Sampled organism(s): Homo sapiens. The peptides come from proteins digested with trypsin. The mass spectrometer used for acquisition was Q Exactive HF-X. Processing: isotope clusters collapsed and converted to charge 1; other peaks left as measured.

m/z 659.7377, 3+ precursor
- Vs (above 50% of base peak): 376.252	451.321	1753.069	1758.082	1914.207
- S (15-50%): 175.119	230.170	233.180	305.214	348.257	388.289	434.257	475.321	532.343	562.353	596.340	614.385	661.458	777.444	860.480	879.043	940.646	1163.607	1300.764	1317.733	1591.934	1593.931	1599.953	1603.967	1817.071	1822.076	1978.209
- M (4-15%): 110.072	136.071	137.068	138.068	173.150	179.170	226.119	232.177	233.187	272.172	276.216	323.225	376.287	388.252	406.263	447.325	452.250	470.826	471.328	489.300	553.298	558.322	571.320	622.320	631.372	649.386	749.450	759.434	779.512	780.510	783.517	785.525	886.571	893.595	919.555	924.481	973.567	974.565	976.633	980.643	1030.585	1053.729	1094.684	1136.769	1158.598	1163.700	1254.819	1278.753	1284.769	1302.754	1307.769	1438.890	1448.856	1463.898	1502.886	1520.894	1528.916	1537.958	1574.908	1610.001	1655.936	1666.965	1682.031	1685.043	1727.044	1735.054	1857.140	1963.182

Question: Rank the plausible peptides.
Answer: [TMTpro]-AVSSQM[Oxidation]IGK[TMTpro]K[TMTpro]
Conf.: 0.99

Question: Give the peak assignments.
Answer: {"y1": 451.321, "b1": 376.252, "tag ion": 305.214, "b2": 475.321, "b3": 562.353, "b5": 777.444, "y3": 940.646, "a1": 348.257, "b6-CH4SO": 860.480, "y8-CH4SO": 1438.890, "y4": 1053.729, "y5-CH4SO": 1136.769, "a2": 447.325, "b4": 649.386, "a5": 749.450, "y9-CH4SO": 1537.958, "b4-H2O": 631.372, "b5-H2O": 759.434, "b6": 924.481, "y3++": 470.826, "b8-CH4SO": 1030.585, "y8": 1502.886, "b7-CH4SO": 973.567}

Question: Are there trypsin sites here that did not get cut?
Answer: Count: 1. Location: after K9.

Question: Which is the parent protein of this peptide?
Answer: Succinate--CoA ligase [ADP-forming] subunit beta, mitochondrial (SUCLA2, Q9P2R7), residues 130 to 139.